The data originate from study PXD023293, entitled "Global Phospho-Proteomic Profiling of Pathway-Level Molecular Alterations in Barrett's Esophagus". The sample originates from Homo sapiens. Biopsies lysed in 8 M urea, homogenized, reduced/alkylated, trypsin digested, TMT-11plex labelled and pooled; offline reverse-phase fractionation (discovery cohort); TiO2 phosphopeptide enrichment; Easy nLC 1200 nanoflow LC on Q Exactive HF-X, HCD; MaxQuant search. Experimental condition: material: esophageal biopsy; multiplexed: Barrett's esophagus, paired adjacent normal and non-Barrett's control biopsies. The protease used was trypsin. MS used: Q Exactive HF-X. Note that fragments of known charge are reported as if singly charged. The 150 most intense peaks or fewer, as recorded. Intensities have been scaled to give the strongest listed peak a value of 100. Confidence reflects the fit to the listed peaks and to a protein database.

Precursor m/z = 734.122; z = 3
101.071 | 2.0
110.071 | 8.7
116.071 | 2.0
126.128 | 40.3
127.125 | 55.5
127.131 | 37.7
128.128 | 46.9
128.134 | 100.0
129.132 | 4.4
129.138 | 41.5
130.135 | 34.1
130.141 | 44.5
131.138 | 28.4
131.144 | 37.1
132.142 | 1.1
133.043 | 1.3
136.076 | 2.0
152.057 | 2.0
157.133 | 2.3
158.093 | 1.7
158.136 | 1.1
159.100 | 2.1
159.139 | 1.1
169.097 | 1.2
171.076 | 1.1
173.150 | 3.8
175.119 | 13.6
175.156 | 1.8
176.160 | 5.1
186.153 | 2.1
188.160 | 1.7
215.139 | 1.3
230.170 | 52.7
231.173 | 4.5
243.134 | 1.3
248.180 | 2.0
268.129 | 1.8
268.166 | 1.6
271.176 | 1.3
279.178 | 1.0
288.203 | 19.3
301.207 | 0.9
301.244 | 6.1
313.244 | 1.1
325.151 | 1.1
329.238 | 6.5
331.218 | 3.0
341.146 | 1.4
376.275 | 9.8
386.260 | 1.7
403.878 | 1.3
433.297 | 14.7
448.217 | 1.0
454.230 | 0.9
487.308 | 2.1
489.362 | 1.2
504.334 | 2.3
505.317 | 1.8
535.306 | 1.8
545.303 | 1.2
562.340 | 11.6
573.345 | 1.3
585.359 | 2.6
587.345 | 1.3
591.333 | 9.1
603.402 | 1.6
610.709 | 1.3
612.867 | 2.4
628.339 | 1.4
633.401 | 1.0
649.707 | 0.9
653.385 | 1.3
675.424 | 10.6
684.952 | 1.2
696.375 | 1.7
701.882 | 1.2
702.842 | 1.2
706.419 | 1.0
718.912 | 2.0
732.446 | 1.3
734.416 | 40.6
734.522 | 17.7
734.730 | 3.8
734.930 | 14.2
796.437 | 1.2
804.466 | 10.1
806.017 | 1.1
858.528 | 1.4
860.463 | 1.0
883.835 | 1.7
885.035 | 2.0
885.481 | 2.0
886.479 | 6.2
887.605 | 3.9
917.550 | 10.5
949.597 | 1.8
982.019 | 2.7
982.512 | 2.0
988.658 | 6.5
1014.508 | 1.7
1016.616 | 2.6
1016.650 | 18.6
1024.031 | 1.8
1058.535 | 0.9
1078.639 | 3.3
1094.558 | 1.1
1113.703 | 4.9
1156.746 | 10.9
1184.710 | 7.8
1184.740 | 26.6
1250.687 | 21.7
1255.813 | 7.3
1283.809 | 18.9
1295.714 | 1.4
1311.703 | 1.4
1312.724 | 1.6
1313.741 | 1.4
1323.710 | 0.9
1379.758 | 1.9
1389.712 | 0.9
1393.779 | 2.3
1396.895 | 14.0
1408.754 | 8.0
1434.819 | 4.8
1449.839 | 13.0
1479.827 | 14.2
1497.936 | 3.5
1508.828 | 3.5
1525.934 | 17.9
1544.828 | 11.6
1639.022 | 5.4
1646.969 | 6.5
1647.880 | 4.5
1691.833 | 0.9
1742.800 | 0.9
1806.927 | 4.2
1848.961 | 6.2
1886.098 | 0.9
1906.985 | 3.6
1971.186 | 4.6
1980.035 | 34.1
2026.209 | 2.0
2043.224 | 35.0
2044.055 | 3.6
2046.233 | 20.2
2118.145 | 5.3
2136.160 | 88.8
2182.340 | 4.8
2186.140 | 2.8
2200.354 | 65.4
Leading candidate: ATK(+229.16)K(+229.16)EPAVLELEGK(+229.16) - high, 99%
Modified residues: a TMT 6/10/11-plex tag on K3, a TMT 6/10/11-plex tag on K4 and a TMT 6/10/11-plex tag on K14
Share of listed intensity explained: 58%
Backbone bonds with an ion: 10 of 13
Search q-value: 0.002
Stretches of unproven order: A1-K4
Fragment annotation: reporter ion (126.128), reporter ion (127.125), reporter ion (127.131), reporter ion (128.128), reporter ion (128.134), reporter ion (129.132), reporter ion (129.138), reporter ion (130.135), reporter ion (130.141), reporter ion (131.138), reporter ion (131.144), reporter ion 13C (132.142), cleaved tag (230.170), cleaved tag 13C (231.173), int. PAV (268.166), y(1)+ (376.275), y(2)+ (433.297), y(3)+ (562.340), b(8)-H2O++ (633.401), y(4)+ (675.424), y(5)+ (804.466), b(4)+ (887.605), y(6)+ (917.550), a(5)+ (988.658), y(7)+ (1016.616), b(5)+ (1016.650), b(6)+ (1113.703), a(7)+ (1156.746), y(9)+ (1184.710), b(7)+ (1184.740), a(8)+ (1255.813), b(8)+ (1283.809), b(9)+ (1396.895), a(10)+ (1497.936), b(10)+ (1525.934), b(11)+ (1639.022), parent+ (2200.354)